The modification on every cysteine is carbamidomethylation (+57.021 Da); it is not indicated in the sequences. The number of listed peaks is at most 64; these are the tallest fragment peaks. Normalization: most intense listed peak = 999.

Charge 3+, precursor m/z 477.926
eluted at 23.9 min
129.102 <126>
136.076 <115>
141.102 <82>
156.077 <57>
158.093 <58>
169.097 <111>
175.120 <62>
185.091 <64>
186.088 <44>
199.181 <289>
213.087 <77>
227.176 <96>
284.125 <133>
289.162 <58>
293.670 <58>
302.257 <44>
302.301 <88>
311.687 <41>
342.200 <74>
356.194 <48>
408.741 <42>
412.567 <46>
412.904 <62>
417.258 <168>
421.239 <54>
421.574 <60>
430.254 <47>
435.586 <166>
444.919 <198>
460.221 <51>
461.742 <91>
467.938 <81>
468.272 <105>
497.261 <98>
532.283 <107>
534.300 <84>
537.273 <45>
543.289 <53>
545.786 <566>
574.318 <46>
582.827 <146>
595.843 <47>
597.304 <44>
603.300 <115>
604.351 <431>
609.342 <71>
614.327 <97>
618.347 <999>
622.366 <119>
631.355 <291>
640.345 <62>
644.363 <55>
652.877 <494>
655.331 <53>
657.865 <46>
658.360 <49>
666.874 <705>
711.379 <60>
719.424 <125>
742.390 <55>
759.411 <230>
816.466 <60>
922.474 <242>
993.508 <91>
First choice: ILDPAYQVDKGGR
ID confidence: 0.99
Modified residues: none; Formula: C63H102N18O20; Monoisotopic mass: 1430.7518 Da; Explained intensity: 37%; Bond coverage: 10 of 12; Organism: Homo sapiens; Neutral mass: 1430.756 Da; Order not shown by the fragments: none
Labelled peaks:
m/z 136.076: imm(Y)
m/z 158.093: y1-NH3
m/z 175.120: y1
m/z 199.181: a2
m/z 227.176: b2
m/z 284.125: internal-DPA
m/z 289.162: y3
m/z 342.200: b3
m/z 417.258: y4
m/z 421.239: b4-H2O
m/z 460.221: internal-PAYQ
m/z 461.742: y8 2+
m/z 497.261: y9 2+
m/z 532.283: y5
m/z 537.273: y10-NH3 2+
m/z 545.786: y10 2+
m/z 603.300: y11 2+
m/z 614.327: y6-NH3
m/z 631.355: y6
m/z 742.390: y7-NH3
m/z 759.411: y7
m/z 922.474: y8
m/z 993.508: y9

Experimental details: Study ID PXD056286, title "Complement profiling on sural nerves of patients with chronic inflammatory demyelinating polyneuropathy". Organism: Homo sapiens. The sample: material: sural nerve. Proteins were digested with trypsin. Instrument = Q Exactive HF; fragmentation = HCD.